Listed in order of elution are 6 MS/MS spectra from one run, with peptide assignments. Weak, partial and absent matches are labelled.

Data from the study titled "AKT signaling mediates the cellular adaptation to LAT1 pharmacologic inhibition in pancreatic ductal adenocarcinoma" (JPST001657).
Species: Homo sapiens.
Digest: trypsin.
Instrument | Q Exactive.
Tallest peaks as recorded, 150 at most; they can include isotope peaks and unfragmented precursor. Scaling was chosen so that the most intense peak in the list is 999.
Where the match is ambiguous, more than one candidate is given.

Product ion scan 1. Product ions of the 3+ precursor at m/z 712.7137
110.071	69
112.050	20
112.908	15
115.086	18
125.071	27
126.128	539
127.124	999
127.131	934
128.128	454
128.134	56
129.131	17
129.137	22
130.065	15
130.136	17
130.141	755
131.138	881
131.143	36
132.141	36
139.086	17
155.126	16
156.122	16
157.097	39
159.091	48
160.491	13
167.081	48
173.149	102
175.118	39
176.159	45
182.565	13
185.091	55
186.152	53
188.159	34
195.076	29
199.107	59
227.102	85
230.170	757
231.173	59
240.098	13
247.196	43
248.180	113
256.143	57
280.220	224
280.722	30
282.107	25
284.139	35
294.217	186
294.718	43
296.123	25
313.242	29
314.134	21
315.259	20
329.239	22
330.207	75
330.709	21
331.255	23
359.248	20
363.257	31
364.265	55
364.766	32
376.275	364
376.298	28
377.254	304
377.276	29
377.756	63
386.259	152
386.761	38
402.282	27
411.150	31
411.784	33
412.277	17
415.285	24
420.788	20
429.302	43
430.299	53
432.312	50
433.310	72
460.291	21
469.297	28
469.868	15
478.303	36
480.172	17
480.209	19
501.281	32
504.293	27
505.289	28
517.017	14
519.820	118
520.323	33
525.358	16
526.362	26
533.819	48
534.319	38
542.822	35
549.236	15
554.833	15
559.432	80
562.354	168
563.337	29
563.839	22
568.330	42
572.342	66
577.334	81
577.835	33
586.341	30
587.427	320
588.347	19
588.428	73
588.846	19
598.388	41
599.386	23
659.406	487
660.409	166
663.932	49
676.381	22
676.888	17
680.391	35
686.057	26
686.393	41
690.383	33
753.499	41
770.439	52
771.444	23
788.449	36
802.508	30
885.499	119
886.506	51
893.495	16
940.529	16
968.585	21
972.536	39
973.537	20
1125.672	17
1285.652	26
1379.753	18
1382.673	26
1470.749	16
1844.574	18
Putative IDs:
- (+229.16)-K(+229.16)PS(+79.97)PSESPEPWK(+229.16) (high)
PTMs: a TMT 6/10/11-plex tag on the N-terminus, a TMT 6/10/11-plex tag on K1, phosphorylation on S3 and a TMT 6/10/11-plex tag on K12
Monoisotopic mass: 2135.1273 Da
Explained intensity: 76%
Order not fixed by the main ion series: P2-S3, P4-E6
Assignments: [(376.275, "y1"), (562.354, "y2"), (659.406, "y3"), (330.207, "y3 2+"), (788.449, "y4"), (885.499, "y5"), (972.536, "y6"), (1285.652, "y9"), (587.427, "b1"), (294.217, "b1 2+"), (359.248, "y1-NH3"), (770.439, "y4-H2O"), (753.499, "b3-H3PO4"), (377.254, "b3-H3PO4 2+"), (469.297, "b5-H3PO4 2+"), (533.819, "b6-H3PO4 2+"), (577.334, "b7-H3PO4 2+"), (1379.753, "b9-H3PO4"), (690.383, "b9-H3PO4 2+"), (559.432, "a1"), (157.097, "internal PS-CO"), (167.081, "internal PS-H2O"), (185.091, "internal PS"), (199.107, "internal PE-CO"), (227.102, "internal PE"), (256.143, "internal PW-CO"), (284.139, "internal PW"), (296.123, "internal PSE-H2O"), (314.134, "internal PSE"), (159.091, "Imm-W"), (230.170, "whole tag"), (126.128, "reporter ion"), (127.124, "reporter ion"), (127.131, "reporter ion"), (128.128, "reporter ion"), (128.134, "reporter ion"), (129.131, "reporter ion"), (129.137, "reporter ion"), (130.136, "reporter ion"), (130.141, "reporter ion"), (131.138, "reporter ion"), (131.143, "reporter ion"), (132.141, "reporter ion isotope"), (231.173, "whole tag isotope"), (294.718, "b1 2+ isotope"), (330.709, "y3 2+ isotope"), (377.276, "y1 isotope"), (377.756, "b3-H3PO4 2+ isotope"), (534.319, "b6-H3PO4 2+ isotope"), (577.835, "b7-H3PO4 2+ isotope"), (588.428, "b1 isotope"), (660.409, "y3 isotope"), (771.444, "y4-H2O isotope"), (886.506, "y5 isotope"), (973.537, "y6 isotope")]

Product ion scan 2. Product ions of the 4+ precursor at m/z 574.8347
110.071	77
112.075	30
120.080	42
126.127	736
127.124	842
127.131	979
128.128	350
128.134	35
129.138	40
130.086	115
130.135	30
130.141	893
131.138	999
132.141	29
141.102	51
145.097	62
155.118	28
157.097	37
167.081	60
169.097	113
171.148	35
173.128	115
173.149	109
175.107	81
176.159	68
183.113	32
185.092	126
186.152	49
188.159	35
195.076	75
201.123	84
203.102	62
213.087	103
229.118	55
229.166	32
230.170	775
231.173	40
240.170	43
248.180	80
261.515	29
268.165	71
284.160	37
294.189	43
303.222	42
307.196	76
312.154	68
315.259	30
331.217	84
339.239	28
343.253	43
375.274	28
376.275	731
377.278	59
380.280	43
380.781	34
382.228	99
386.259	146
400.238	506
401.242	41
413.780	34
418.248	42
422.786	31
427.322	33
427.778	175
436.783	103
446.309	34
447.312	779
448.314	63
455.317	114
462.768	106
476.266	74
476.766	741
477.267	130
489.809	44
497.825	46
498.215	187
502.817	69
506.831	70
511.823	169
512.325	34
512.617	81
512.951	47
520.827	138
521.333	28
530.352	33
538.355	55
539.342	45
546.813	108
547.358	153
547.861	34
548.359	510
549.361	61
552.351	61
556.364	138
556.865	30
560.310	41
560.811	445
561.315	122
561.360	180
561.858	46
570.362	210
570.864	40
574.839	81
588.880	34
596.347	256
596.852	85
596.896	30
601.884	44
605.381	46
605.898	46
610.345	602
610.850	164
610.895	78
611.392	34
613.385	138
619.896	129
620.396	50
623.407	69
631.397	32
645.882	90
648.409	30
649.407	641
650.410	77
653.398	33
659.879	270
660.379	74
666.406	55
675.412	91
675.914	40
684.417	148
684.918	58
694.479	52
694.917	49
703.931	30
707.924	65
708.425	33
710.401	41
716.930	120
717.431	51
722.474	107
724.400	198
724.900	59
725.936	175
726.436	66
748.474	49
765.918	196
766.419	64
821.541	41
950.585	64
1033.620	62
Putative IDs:
- (+229.16)-TS(+79.97)PK(+229.16)PAVVETVTTAK(+229.16) (high)
- (+229.16)-T(+79.97)SPK(+229.16)PAVVETVTTAK(+229.16) (very low)
The site of the modification is ambiguous.
PTMs: a TMT 6/10/11-plex tag on the N-terminus, phosphorylation on S2, a TMT 6/10/11-plex tag on K4 and a TMT 6/10/11-plex tag on K15
Monoisotopic mass: 2295.3060 Da
Explained intensity: 73%
Order not fixed by the main ion series: P3-K4, P5-A6
Assignments (first sequence): [(376.275, "y1"), (447.312, "y2"), (548.359, "y3"), (649.407, "y4"), (748.474, "y5"), (331.217, "b1"), (498.215, "b2"), (476.766, "b4 2+"), (560.811, "b6 2+"), (610.345, "b7 2+"), (659.879, "b8 2+"), (724.400, "b9 2+"), (530.352, "y3-H2O"), (631.397, "y4-H2O"), (400.238, "b2-H3PO4"), (427.778, "b4-H3PO4 2+"), (511.823, "b6-H3PO4 2+"), (561.360, "b7-H3PO4 2+"), (610.895, "b8-H3PO4 2+"), (675.412, "b9-H3PO4 2+"), (725.936, "b10-H3PO4 2+"), (765.918, "b10-H2O 2+"), (303.222, "a1"), (141.102, "internal PA-CO"), (169.097, "internal PA"), (173.128, "internal TV-CO"), (175.107, "internal TT-CO"), (183.113, "internal TV-H2O"), (185.092, "internal TT-H2O"), (201.123, "internal TV"), (203.102, "internal TT"), (229.118, "internal VE"), (268.165, "internal PAV"), (427.322, "internal PK(+229.16)-CO"), (455.317, "internal PK(+229.16)"), (623.407, "internal PK(+229.16)PA"), (722.474, "internal PK(+229.16)PAV"), (821.541, "internal PK(+229.16)PAVV"), (230.170, "whole tag"), (126.127, "reporter ion"), (127.124, "reporter ion"), (127.131, "reporter ion"), (128.128, "reporter ion"), (128.134, "reporter ion"), (129.138, "reporter ion"), (130.135, "reporter ion"), (130.141, "reporter ion"), (131.138, "reporter ion"), (132.141, "reporter ion isotope"), (231.173, "whole tag isotope"), (377.278, "y1 isotope"), (401.242, "b2-H3PO4 isotope"), (448.314, "y2 isotope"), (477.267, "b4 2+ isotope"), (512.325, "b6-H3PO4 2+ isotope"), (549.361, "y3 isotope"), (561.315, "b6 2+ isotope"), (561.858, "b7-H3PO4 2+ isotope"), (610.850, "b7 2+ isotope"), (611.392, "b8-H3PO4 2+ isotope"), (650.410, "y4 isotope"), (660.379, "b8 2+ isotope"), (675.914, "b9-H3PO4 2+ isotope"), (724.900, "b9 2+ isotope"), (726.436, "b10-H3PO4 2+ isotope"), (766.419, "b10-H2O 2+ isotope")]

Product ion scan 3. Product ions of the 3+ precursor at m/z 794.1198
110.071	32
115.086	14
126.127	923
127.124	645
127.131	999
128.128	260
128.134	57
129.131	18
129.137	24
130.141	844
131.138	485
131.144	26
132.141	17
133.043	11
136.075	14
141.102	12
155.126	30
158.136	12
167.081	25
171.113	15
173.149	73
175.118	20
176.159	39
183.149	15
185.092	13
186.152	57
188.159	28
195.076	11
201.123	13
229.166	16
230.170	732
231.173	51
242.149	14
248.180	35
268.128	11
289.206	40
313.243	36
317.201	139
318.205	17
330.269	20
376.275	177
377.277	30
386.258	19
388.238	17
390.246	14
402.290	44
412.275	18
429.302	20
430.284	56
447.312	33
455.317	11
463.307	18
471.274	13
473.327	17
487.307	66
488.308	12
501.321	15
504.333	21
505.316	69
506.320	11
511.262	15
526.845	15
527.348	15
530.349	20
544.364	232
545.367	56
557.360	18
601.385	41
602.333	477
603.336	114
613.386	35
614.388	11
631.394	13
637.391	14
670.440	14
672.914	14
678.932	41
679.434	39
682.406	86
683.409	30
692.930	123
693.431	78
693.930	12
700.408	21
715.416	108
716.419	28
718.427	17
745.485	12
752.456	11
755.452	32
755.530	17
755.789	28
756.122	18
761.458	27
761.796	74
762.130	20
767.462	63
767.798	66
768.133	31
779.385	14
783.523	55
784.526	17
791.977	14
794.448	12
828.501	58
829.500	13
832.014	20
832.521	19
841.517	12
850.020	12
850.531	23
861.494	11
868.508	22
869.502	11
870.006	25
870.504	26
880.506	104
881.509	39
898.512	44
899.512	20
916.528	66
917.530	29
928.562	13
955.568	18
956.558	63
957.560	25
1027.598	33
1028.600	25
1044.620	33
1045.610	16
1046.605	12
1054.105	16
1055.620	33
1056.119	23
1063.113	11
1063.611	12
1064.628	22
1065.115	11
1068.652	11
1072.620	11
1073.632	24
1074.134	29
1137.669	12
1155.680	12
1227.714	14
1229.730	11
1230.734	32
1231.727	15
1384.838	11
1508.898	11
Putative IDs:
- (+229.16)-SLGNILQAK(+229.16)PT(+79.97)SSPAK(+229.16) as its M+1 isotope (moderate)
- (+229.16)-SLGNILQAK(+229.16)PTS(+79.97)SPAK(+229.16) as its M+1 isotope (very low)
- (+229.16)-SLGNILQAK(+229.16)PTSS(+79.97)PAK(+229.16) as its M+1 isotope (very low)
The site of the modification is ambiguous.
Assignments (first sequence): [(376.275, "y1"), (447.312, "y2"), (544.364, "y3"), (631.394, "y4"), (718.427, "y5"), (317.201, "b1"), (430.284, "b2"), (487.307, "b3"), (955.568, "b7"), (429.302, "y2-H2O"), (613.386, "y4-H2O"), (898.512, "y7-H3PO4"), (412.275, "b2-H2O"), (289.206, "a1"), (402.290, "a2"), (557.360, "internal QAK(+229.16)"), (670.440, "internal LQAK(+229.16)"), (230.170, "whole tag"), (126.127, "reporter ion"), (127.124, "reporter ion"), (127.131, "reporter ion"), (128.128, "reporter ion"), (128.134, "reporter ion"), (129.131, "reporter ion"), (129.137, "reporter ion"), (130.141, "reporter ion"), (131.138, "reporter ion"), (131.144, "reporter ion"), (132.141, "reporter ion isotope"), (231.173, "whole tag isotope"), (318.205, "b1 isotope"), (377.277, "y1 isotope"), (488.308, "b3 isotope"), (545.367, "y3 isotope"), (614.388, "y4-H2O isotope"), (899.512, "y7-H3PO4 isotope")]

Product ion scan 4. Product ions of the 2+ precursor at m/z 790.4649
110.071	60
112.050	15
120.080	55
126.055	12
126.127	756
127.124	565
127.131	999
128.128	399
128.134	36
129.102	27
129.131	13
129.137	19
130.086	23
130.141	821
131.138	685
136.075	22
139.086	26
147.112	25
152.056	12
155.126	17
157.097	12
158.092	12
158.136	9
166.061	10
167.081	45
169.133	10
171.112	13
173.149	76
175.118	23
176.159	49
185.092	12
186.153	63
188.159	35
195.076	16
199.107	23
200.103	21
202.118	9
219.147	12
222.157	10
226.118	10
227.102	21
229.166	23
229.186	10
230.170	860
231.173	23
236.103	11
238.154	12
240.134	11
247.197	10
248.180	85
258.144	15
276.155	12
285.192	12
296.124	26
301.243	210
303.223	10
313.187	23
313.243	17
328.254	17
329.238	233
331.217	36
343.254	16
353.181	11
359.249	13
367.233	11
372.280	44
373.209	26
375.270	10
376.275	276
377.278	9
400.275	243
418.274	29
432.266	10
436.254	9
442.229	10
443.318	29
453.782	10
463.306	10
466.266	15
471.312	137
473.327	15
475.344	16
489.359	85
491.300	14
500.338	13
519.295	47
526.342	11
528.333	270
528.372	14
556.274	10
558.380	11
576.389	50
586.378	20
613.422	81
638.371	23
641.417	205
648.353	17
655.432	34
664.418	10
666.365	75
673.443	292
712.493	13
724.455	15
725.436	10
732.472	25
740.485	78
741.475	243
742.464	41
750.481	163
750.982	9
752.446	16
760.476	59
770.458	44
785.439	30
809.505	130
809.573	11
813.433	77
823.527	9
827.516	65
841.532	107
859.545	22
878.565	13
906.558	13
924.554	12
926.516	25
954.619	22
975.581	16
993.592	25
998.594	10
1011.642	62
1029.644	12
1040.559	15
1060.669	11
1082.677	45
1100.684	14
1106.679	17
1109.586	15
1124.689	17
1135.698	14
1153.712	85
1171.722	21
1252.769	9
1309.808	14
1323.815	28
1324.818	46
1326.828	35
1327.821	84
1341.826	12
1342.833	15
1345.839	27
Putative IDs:
- (+229.16)-VAAGLVS(+79.97)PSLK(+229.16) (very high)
PTMs: a TMT 6/10/11-plex tag on the N-terminus, phosphorylation on S7 and a TMT 6/10/11-plex tag on K11
Monoisotopic mass: 1578.9152 Da
Explained intensity: 77%
Termini: one end was not made by the enzyme
Order not fixed by the main ion series: none
Assignments: [(376.275, "y1"), (489.359, "y2"), (576.389, "y3"), (673.443, "y4"), (329.238, "b1"), (400.275, "b2"), (471.312, "b3"), (528.333, "b4"), (641.417, "b5"), (740.485, "b6"), (359.249, "y1-NH3"), (558.380, "y3-H2O"), (655.432, "y4-H2O"), (742.464, "y5-H3PO4"), (841.532, "y6-H3PO4"), (954.619, "y7-H3PO4"), (1011.642, "y8-H3PO4"), (1082.677, "y9-H3PO4"), (1153.712, "y10-H3PO4"), (809.505, "b7-H3PO4"), (906.558, "b8-H3PO4"), (993.592, "b9-H3PO4"), (1106.679, "b10-H3PO4"), (301.243, "a1"), (372.280, "a2"), (443.318, "a3"), (500.338, "a4"), (613.422, "a5"), (712.493, "a6"), (741.475, "parent-H3PO4 2+"), (157.097, "internal PS-CO"), (167.081, "internal PS-H2O"), (171.112, "internal GL"), (185.092, "internal PS"), (200.103, "internal AAG"), (313.187, "internal AAGL"), (230.170, "whole tag"), (126.127, "reporter ion"), (127.124, "reporter ion"), (127.131, "reporter ion"), (128.128, "reporter ion"), (128.134, "reporter ion"), (129.131, "reporter ion"), (129.137, "reporter ion"), (130.141, "reporter ion"), (131.138, "reporter ion"), (231.173, "whole tag isotope"), (377.278, "y1 isotope")]

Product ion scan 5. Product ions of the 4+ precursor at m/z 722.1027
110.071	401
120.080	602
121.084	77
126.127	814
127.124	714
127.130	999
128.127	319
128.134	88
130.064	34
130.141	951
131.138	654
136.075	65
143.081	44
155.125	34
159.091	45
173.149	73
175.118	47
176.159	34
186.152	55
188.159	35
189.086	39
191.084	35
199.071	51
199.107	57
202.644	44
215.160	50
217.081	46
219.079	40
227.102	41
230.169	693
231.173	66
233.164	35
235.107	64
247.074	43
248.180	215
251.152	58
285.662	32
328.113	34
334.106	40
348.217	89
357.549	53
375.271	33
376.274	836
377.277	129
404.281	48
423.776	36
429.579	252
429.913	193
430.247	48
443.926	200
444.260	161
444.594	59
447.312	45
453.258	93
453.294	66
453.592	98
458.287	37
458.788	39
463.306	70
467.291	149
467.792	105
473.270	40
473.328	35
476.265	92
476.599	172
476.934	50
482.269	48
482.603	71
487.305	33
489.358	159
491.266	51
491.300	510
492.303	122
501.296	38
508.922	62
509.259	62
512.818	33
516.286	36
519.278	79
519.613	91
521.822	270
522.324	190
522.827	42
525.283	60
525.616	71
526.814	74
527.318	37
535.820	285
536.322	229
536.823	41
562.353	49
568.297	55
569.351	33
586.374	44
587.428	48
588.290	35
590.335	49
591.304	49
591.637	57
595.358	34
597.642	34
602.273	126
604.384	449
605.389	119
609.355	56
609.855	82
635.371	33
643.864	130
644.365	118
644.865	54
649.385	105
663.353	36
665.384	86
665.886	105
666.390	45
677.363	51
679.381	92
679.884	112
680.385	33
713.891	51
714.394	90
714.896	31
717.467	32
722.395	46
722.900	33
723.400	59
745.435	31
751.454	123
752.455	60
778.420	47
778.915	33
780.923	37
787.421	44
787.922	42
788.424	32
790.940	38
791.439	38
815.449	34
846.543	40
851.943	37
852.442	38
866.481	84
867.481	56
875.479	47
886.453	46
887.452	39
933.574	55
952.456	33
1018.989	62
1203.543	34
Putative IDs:
- (+229.16)-K(+229.16)ATSSHFS(+79.97)ASEESMDFLDK(+229.16) as its M+1 isotope (very high)
PTMs: a TMT 6/10/11-plex tag on the N-terminus, a TMT 6/10/11-plex tag on K1, phosphorylation on S8 and a TMT 6/10/11-plex tag on K19
Monoisotopic mass: 2883.3970 Da
Explained intensity: 65%
Order not fixed by the main ion series: A2-S4, S8-M14
Assignments: [(376.274, "y1"), (491.300, "y2"), (604.384, "y3"), (751.454, "y4"), (866.481, "y5"), (587.428, "b1"), (846.543, "b4"), (423.776, "b4 2+"), (933.574, "b5"), (467.291, "b5 2+"), (535.820, "b6 2+"), (357.549, "b6 3+"), (609.355, "b7 2+"), (586.374, "y3-H2O"), (458.287, "b5-H2O 2+"), (526.814, "b6-H2O 2+"), (643.864, "b8-H3PO4 2+"), (679.381, "b9-H3PO4 2+"), (787.421, "b11-H3PO4 2+"), (851.943, "b12-H3PO4 2+"), (189.086, "internal TS"), (191.084, "internal SM-CO"), (199.071, "internal SE-H2O"), (217.081, "internal SE"), (219.079, "internal SM"), (247.074, "internal MD"), (334.106, "internal SMD"), (110.071, "Imm-H"), (120.080, "Imm-F"), (230.169, "whole tag"), (126.127, "reporter ion"), (127.124, "reporter ion"), (127.130, "reporter ion"), (128.127, "reporter ion"), (128.134, "reporter ion"), (130.141, "reporter ion"), (131.138, "reporter ion"), (121.084, "Imm-F isotope"), (231.173, "whole tag isotope"), (377.277, "y1 isotope"), (458.788, "b5-H2O 2+ isotope"), (467.792, "b5 2+ isotope"), (492.303, "y2 isotope"), (527.318, "b6-H2O 2+ isotope"), (536.322, "b6 2+ isotope"), (536.823, "b6 2+ 2nd isotope"), (605.389, "y3 isotope"), (609.855, "b7 2+ isotope"), (644.365, "b8-H3PO4 2+ isotope"), (644.865, "b8-H3PO4 2+ 2nd isotope"), (679.884, "b9-H3PO4 2+ isotope"), (680.385, "b9-H3PO4 2+ 2nd isotope"), (752.455, "y4 isotope"), (787.922, "b11-H3PO4 2+ isotope"), (788.424, "b11-H3PO4 2+ 2nd isotope"), (852.442, "b12-H3PO4 2+ isotope"), (867.481, "y5 isotope")]

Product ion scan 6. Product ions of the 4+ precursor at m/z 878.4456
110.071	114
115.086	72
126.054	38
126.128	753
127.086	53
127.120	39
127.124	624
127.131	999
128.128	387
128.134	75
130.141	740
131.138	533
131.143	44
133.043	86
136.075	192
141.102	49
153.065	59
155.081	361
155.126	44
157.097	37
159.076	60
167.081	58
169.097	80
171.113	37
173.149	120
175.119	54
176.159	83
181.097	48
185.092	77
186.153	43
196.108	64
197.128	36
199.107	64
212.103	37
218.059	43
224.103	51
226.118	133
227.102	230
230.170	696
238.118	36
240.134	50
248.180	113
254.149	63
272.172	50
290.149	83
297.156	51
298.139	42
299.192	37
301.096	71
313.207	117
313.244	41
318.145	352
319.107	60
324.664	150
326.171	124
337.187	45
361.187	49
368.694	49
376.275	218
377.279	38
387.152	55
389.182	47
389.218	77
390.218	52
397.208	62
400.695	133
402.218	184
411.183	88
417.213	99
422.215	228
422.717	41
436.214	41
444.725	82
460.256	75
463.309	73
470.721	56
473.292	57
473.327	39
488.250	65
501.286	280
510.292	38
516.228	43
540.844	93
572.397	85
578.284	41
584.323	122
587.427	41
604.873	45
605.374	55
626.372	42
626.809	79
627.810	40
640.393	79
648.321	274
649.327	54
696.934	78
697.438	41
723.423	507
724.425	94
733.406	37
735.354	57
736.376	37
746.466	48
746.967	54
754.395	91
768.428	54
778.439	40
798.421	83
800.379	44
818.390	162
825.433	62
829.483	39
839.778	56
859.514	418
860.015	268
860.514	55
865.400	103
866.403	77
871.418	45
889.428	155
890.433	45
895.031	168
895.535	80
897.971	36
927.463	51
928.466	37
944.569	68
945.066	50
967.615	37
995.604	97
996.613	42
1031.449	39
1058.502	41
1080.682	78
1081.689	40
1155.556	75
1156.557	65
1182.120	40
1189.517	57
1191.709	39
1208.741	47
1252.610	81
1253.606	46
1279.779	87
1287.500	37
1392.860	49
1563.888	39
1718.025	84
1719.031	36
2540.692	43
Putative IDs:
- (+229.16)-GDVM(+15.99)STAC(+57.02)GT(+79.97)PGYVAPEVLAQK(+229.16)PYSK(+229.16) as its M+1 isotope (low)
- (+229.16)-GDVM(+15.99)ST(+79.97)AC(+57.02)GTPGYVAPEVLAQK(+229.16)PYSK(+229.16) as its M+1 isotope (low)
- (+229.16)-GDVM(+15.99)STAC(+57.02)GTPGY(+79.97)VAPEVLAQK(+229.16)PYSK(+229.16) as its M+1 isotope (very low)
The site of the modification is ambiguous.
Assignments (first sequence): [(376.275, "y1"), (463.309, "y2"), (626.372, "y3"), (723.423, "y4"), (1080.682, "y5"), (540.844, "y5 2+"), (1208.741, "y6"), (604.873, "y6 2+"), (1279.779, "y7"), (640.393, "y7 2+"), (1392.860, "y8"), (696.934, "y8 2+"), (746.466, "y9 2+"), (1718.025, "y11"), (859.514, "y11 2+"), (895.031, "y12 2+"), (944.569, "y13 2+"), (402.218, "b2"), (501.286, "b3"), (648.321, "b4"), (735.354, "b5"), (1191.709, "y6-NH3"), (584.323, "b4-CH4SO"), (818.390, "b6-H2O"), (889.428, "b7-H2O"), (1287.500, "b10-H2O"), (473.292, "a3"), (298.139, "internal APE"), (318.145, "internal PGY"), (326.171, "internal PEV"), (397.208, "internal VAPE"), (417.213, "internal PGYV"), (488.250, "internal PGYVA"), (510.292, "internal PEVLA"), (133.043, "Imm-C(cam)"), (136.075, "Imm-Y"), (230.170, "whole tag"), (126.128, "reporter ion"), (127.120, "reporter ion"), (127.124, "reporter ion"), (127.131, "reporter ion"), (128.128, "reporter ion"), (128.134, "reporter ion"), (130.141, "reporter ion"), (131.138, "reporter ion"), (131.143, "reporter ion"), (377.279, "y1 isotope"), (605.374, "y6 2+ isotope"), (649.327, "b4 isotope"), (697.438, "y8 2+ isotope"), (724.425, "y4 isotope"), (746.967, "y9 2+ isotope"), (860.015, "y11 2+ isotope"), (860.514, "y11 2+ 2nd isotope"), (890.433, "b7-H2O isotope"), (895.535, "y12 2+ isotope"), (945.066, "y13 2+ isotope"), (1081.689, "y5 isotope"), (1719.031, "y11 isotope")]